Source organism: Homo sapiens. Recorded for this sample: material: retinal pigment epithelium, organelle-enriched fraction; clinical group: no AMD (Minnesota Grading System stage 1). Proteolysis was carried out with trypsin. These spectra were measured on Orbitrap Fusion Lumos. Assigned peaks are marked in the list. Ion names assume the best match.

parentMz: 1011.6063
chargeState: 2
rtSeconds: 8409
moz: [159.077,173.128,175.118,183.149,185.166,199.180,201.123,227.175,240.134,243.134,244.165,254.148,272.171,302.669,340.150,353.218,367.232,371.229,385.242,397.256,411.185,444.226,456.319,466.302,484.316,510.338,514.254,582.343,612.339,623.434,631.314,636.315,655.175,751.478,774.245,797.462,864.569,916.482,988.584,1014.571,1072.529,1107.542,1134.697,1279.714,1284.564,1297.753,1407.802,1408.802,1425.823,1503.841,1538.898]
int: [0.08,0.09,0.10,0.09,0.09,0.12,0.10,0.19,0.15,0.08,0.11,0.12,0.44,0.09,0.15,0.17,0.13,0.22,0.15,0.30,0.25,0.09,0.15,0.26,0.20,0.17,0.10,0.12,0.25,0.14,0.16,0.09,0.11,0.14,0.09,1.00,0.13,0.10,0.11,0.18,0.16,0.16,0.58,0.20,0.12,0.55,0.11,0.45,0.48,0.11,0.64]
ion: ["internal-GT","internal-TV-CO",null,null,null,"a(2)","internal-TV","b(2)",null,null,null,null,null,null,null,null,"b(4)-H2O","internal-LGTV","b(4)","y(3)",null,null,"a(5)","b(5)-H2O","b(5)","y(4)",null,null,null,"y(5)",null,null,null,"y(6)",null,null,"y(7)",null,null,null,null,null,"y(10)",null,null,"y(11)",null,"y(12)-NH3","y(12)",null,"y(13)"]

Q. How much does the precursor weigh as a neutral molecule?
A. The neutral mass is 2021.198 Da, from (m/z − 1.00728) × 2.

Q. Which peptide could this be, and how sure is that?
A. LLGTVIQYGNVIQLLHLK
Conf.: confident, 99%